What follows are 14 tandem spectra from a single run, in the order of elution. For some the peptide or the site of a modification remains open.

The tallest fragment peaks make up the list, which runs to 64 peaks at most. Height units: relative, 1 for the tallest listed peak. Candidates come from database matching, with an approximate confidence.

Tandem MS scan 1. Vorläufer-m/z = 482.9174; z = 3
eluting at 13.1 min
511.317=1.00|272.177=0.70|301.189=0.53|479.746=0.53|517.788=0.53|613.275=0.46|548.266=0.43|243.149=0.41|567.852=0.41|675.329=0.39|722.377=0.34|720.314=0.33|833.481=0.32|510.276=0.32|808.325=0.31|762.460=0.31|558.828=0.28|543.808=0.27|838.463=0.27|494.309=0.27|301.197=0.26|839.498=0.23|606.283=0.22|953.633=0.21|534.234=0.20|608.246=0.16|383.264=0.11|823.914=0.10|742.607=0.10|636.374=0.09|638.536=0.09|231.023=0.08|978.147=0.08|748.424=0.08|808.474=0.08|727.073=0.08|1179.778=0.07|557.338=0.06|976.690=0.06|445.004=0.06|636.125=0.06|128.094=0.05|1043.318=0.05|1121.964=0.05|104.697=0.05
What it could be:
- TNKS[+79.9663]PEAKPLPGK: low
- T[+79.9663]NKSPEAKPLPGK: very low
These differ only in where the modification sits.
Peaks accounted for (best match): 301.19 [y3], 510.28 [b5-H3PO4], 511.32 [y5], 608.25 [b5], 636.37 [internal PEAKPL], 808.33 [b7], 839.50 [y8]

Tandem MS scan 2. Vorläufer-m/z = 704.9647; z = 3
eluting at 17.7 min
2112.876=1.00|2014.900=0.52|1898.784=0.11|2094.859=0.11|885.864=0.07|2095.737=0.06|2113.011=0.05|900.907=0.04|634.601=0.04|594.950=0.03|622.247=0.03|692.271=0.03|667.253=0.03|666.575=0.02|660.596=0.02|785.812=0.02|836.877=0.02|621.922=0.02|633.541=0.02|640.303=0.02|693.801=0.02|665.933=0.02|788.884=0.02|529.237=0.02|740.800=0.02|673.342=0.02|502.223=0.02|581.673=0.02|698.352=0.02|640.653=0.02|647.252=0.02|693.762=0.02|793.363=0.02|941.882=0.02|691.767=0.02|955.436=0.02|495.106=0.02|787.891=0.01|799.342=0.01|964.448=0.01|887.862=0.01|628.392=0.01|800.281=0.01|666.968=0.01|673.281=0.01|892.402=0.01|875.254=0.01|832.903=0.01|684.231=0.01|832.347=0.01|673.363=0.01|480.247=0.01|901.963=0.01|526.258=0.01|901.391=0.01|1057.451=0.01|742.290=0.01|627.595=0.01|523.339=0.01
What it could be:
- DVQSSLTHSSRDS[+79.9663]Y[+79.9663]RSK: very low
- DVQSSLTHSSRDSY[+79.9663]RS[+79.9663]K: very low
- DVQSSLTHSSRDS[+79.9663]YRS[+79.9663]K: very low
- DVQSSLTHSS[+79.9663]RDSY[+79.9663]RSK: very low
These differ only in where the modification sits.
Peaks accounted for (best match): 691.77 [y10++], 692.27 [y10++ isotope], 740.80 [b13++], 742.29 [y11++], 793.36 [y13-H3PO4++], 800.28 [y5], 836.88 [y14-H3PO4++], 885.86 [y14++], 900.91 [y15-H3PO4++], 955.44 [b9], 1898.78 [y15], 2112.88 [precursor]

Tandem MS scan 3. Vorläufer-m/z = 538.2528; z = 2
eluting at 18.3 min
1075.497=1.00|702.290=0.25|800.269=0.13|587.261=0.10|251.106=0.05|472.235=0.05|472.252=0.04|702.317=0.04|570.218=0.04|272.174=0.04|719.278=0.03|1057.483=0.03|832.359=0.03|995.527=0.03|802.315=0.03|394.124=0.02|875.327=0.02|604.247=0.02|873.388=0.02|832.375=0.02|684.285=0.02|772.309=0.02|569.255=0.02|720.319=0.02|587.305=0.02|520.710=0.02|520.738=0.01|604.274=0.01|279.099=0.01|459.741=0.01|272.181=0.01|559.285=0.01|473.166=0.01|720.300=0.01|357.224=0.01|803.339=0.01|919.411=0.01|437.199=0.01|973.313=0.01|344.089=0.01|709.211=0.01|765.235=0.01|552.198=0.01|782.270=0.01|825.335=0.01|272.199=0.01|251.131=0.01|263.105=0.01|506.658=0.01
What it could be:
- SRLDSY[+79.9663]VR: high
Peaks accounted for: 357.22 [b3], 472.25 [b4], 559.29 [b5], 604.25 [y4], 719.28 [y5], 802.32 [b6], 832.36 [y6], 1075.50 [precursor]

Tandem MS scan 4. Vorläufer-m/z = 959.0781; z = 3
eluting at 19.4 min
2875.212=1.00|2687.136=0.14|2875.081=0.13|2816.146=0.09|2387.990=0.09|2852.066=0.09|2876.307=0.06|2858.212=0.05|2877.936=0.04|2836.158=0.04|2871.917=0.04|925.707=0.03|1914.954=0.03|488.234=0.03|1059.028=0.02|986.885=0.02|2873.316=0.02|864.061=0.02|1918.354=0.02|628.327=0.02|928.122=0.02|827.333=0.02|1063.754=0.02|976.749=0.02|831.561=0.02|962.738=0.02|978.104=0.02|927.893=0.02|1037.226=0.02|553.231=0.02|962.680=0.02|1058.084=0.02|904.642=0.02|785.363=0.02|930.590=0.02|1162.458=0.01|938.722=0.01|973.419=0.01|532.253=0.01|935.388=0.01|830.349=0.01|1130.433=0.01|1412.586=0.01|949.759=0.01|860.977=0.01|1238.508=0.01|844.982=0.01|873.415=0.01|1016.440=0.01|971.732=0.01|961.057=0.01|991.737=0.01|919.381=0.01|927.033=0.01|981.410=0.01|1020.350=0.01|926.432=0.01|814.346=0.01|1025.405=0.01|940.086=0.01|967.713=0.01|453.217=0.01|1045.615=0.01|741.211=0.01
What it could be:
- TSPTTPEASATNS[+79.9663]PC[+57.0215]TSKPAT[+79.9663]PAPSEK: very low
- TSPTTPEASATNSPC[+57.0215]TS[+79.9663]KPAT[+79.9663]PAPSEK: very low
- TSPTTPEAS[+79.9663]ATNSPC[+57.0215]TSKPAT[+79.9663]PAPSEK: very low
These differ only in where the modification sits.
Peaks accounted for (best match): 488.23 [b5], 628.33 [y6], 785.36 [b8], 2387.99 [y22], 2687.14 [y25], 2875.21 [precursor]

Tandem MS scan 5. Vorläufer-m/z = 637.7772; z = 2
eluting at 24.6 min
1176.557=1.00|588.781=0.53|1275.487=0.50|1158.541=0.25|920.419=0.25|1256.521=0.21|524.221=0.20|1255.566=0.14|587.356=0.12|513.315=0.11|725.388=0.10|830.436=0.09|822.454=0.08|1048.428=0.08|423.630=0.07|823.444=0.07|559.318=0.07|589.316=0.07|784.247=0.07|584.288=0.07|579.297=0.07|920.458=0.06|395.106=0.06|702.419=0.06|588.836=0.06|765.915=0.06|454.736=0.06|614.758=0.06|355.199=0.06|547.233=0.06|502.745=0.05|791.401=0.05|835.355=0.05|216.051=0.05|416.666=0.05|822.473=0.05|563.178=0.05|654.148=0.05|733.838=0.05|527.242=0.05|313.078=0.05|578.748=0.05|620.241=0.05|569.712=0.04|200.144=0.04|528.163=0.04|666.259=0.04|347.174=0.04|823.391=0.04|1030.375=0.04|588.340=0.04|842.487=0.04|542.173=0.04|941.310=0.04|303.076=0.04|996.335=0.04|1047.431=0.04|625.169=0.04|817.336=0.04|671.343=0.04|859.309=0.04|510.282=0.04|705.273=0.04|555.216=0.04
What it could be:
- YS[+79.9663]NENLDLAR: low
Peaks accounted for: 303.08 [a2], 547.23 [y9-H2O++], 587.36 [y5], 588.78 [precursor-H3PO4++], 784.25 [b6-NH3], 830.44 [y7]

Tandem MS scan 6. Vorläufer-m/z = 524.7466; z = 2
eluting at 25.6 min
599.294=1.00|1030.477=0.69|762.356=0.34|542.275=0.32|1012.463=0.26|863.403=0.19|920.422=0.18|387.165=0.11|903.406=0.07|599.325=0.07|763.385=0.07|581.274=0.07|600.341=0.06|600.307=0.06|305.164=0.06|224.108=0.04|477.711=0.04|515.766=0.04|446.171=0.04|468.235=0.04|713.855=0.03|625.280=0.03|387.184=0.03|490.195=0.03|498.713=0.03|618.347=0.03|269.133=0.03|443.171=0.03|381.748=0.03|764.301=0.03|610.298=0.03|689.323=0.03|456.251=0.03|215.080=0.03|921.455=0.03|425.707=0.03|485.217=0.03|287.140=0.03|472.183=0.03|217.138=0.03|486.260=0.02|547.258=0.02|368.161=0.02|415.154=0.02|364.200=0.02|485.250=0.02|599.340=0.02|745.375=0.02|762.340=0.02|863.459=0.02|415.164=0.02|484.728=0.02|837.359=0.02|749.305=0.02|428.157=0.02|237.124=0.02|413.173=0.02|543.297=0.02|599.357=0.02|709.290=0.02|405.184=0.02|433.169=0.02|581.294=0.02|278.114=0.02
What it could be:
- QGTYGGYFR: very high
Peaks accounted for: 278.11 [internal YGG], 305.16 [y2-NH3], 368.16 [internal GYF], 433.17 [b4-NH3], 485.25 [y3], 490.20 [b5-NH3], 542.28 [y4], 599.29 [y5], 709.29 [b7-H2O], 762.36 [y6], 863.40 [y7], 903.41 [y8-NH3], 920.42 [y8]

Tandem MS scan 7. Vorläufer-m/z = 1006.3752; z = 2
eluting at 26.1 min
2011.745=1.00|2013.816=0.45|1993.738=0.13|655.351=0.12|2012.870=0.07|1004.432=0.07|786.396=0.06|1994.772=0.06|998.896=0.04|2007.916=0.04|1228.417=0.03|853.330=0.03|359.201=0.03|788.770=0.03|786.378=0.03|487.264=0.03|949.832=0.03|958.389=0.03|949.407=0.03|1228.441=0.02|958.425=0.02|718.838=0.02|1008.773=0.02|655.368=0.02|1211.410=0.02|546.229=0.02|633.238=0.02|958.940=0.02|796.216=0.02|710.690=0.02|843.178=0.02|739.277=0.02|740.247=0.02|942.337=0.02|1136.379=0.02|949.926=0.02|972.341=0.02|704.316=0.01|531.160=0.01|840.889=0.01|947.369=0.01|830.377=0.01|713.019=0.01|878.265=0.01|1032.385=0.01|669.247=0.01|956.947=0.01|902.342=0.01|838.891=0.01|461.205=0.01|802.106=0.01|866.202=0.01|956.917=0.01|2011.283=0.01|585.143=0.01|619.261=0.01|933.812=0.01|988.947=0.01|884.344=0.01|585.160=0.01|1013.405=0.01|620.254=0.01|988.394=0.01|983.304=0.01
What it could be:
- HHEGGTPY[+79.9663]AEYGGWY[+79.9663]K: very low
- HHEGGTPY[+79.9663]AEY[+79.9663]GGWYK: very low
- HHEGGT[+79.9663]PYAEYGGWY[+79.9663]K: very low
These differ only in where the modification sits.
Peaks accounted for (best match): 619.26 [b6], 633.24 [y4], 853.33 [y6], 2011.75 [precursor]

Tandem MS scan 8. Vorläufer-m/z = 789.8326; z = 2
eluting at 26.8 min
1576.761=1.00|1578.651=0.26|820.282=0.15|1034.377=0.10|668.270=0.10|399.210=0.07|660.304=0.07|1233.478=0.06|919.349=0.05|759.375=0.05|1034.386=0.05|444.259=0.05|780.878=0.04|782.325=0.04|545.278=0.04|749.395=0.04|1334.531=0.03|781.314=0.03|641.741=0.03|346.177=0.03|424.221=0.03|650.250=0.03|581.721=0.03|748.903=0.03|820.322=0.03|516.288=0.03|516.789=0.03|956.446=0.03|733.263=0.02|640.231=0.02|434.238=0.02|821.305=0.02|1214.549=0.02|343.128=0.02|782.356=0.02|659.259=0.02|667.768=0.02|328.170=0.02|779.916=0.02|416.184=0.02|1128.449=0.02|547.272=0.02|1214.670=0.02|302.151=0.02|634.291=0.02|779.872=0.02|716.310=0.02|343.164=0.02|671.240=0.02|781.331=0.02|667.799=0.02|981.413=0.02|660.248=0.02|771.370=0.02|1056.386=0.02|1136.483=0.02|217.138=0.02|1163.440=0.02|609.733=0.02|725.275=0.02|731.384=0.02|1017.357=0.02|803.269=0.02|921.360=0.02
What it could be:
- MLTAQDVSY[+79.9663]DEAR: very high
Peaks accounted for: 217.14 [a2], 328.17 [b3-H2O], 343.16 [internal QDV], 346.18 [b3], 399.21 [b4-H2O], 545.28 [b5], 581.72 [y9++], 659.26 [y11-NH3++], 660.30 [b6], 667.77 [y11++], 733.26 [y5], 759.38 [b7], 781.31 [precursor-NH3++], 803.27 [y6-NH3], 820.28 [y6], 919.35 [y7], 1017.36 [y8-NH3], 1034.39 [y8], 1233.48 [y10], 1334.53 [y11], 1578.65 [precursor]

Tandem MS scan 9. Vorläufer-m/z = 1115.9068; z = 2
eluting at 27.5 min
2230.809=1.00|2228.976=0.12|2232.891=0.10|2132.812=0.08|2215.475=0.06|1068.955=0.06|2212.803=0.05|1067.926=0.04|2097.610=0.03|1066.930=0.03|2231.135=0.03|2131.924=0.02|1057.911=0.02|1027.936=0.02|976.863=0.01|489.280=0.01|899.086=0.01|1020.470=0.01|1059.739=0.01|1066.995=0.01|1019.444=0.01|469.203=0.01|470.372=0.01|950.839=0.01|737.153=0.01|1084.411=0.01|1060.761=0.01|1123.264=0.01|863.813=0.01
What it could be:
- DYLLS[+79.9663]ES[+79.9663]EDEGDNDGERK: very low
- DY[+79.9663]LLSES[+79.9663]EDEGDNDGERK: very low
- DY[+79.9663]LLS[+79.9663]ESEDEGDNDGERK: very low
These differ only in where the modification sits.
Peaks accounted for (best match): 489.28 [y4], 976.86 [y16++], 1019.44 [y9], 1066.93 [precursor-H3PO4++], 2230.81 [precursor]

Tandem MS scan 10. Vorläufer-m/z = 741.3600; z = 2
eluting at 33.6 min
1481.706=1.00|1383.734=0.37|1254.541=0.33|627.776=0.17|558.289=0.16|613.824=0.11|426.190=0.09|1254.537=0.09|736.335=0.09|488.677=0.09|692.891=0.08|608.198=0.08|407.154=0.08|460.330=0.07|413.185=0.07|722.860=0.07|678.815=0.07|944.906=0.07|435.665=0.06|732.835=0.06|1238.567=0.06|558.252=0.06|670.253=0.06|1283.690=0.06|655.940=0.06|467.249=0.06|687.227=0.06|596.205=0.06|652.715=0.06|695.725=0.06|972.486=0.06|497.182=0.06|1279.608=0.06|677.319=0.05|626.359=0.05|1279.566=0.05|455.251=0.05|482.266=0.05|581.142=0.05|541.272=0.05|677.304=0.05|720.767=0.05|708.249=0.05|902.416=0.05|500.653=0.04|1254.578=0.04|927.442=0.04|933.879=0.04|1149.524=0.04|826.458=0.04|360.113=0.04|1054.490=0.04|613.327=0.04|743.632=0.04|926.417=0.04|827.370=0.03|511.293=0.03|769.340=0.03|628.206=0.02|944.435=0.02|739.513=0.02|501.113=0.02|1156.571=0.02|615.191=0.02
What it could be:
- KVPDFLGS[+79.9663]PGAEGK: high
Peaks accounted for: 558.29 [y6], 627.78 [y12++], 677.30 [y13++], 708.25 [y7-NH3], 732.84 [precursor-NH3++], 826.46 [b8-H3PO4], 1149.52 [b11], 1156.57 [y12-H3PO4], 1254.54 [y12], 1481.71 [precursor]

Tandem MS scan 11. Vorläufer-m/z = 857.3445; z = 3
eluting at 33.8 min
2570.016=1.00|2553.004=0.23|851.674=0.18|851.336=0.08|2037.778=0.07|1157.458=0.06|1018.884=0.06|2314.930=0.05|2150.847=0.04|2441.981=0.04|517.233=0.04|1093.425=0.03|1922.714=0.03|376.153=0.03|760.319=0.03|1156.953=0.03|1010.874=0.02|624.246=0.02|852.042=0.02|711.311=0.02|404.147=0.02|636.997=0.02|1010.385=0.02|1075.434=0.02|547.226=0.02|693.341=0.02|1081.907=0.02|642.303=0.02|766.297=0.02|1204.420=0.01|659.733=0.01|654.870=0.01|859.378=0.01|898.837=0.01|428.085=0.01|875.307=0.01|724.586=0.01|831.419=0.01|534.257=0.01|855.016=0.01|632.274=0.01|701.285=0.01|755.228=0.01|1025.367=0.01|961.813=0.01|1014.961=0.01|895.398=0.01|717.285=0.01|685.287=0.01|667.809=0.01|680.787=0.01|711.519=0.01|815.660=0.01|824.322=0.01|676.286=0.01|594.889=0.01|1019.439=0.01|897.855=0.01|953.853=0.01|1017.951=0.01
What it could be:
- QEYLNEY[+79.9663]EAEKIEY[+79.9663]NESMK: high
Peaks accounted for: 404.15 [b3-NH3], 517.23 [b4-NH3], 534.26 [b4], 547.23 [y8++], 711.31 [y11++], 717.29 [y16+++], 760.32 [b6-NH3], 851.34 [precursor-H2O+++], 851.67 [precursor-NH3+++], 1010.39 [y15-NH3++], 1018.88 [y15++], 1075.43 [y16++], 1093.43 [y8], 1156.95 [y17++], 1157.46 [y17++ isotope], 1922.71 [y14], 2441.98 [y18], 2570.02 [precursor]

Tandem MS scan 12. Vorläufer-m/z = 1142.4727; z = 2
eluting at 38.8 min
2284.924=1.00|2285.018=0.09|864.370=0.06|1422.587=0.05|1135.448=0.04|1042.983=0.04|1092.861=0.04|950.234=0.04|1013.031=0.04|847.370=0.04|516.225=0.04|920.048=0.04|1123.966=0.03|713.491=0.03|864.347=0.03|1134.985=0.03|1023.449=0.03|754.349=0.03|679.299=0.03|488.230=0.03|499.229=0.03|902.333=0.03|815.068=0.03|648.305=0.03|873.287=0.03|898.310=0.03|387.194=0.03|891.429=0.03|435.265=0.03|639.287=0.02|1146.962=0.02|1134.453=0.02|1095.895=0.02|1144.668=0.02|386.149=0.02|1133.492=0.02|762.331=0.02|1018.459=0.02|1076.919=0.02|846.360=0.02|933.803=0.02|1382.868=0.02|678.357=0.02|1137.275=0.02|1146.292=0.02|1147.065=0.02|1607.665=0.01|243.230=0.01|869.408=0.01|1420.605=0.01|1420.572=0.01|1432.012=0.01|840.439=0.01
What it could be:
- ESEGLYGQPGDET[+79.9663]YQDIFR: low
- ESEGLYGQPGDETY[+79.9663]QDIFR: low
These differ only in where the modification sits.
Peaks accounted for (best match): 435.27 [y3], 516.23 [b5], 678.36 [y5], 679.30 [b6], 754.35 [y13-H3PO4++], 846.36 [b8-H2O], 864.37 [b8], 1018.46 [b10], 1133.49 [b11], 1134.45 [y8-NH3], 1420.57 [y11]

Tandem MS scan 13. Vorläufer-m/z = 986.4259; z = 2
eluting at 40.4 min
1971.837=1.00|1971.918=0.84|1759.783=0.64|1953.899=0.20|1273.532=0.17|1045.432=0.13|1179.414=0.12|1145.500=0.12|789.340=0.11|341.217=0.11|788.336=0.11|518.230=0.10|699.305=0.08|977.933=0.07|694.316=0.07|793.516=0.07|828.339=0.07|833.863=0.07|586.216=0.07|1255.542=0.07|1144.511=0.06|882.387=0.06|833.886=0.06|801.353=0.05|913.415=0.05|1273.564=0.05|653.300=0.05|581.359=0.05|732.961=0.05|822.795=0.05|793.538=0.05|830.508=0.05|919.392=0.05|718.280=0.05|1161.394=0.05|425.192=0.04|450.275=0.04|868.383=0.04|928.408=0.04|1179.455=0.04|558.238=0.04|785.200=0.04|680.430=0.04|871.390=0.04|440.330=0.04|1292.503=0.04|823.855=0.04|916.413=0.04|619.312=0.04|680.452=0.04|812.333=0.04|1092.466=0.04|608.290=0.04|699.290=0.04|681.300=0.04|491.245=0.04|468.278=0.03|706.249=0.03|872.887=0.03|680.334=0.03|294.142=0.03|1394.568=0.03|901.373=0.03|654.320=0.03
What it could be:
- GYSYDLEVEQAY[+79.9663]DLAR: high
Peaks accounted for: 586.22 [b5], 681.30 [b6-H2O], 699.29 [y5-H2O], 699.31 [b6], 788.34 [y6], 823.86 [y13-H2O++], 828.34 [b7], 1045.43 [y8], 1144.51 [y9], 1255.54 [b11], 1273.53 [y10], 1971.84 [precursor]

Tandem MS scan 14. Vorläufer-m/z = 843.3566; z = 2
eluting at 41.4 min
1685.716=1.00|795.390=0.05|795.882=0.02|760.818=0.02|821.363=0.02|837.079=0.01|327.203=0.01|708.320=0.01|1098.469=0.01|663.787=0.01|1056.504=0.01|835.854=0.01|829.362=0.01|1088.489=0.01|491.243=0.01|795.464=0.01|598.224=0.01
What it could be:
- APSVY[+79.9663]SFFSEEGTGK: low
- APS[+79.9663]VYSFFSEEGTGK: very low
These differ only in where the modification sits.
Peaks accounted for (best match): 491.24 [y5], 598.22 [b5], 1088.49 [y10], 1685.72 [precursor]

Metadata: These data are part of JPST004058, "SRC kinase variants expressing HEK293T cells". The sample material stems from Homo sapiens. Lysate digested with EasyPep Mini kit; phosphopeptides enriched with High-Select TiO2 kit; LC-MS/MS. Sample details: strain: HEK293T; material: cell lysate; extract: TiO2 phosphopeptide enrichment. Proteins were digested with trypsin.